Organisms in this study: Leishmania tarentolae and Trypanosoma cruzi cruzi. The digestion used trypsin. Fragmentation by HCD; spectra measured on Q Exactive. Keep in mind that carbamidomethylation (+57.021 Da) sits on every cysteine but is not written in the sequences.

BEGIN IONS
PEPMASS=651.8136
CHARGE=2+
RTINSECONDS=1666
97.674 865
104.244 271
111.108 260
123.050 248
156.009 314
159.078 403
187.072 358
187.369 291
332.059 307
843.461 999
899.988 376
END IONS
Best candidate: DADGTPPSLHHR [toss-up, 60%]
Observed mass: 1301.613 Da
Peaks accounted for: 159.078 a2 | 187.072 b2 | 843.461 y7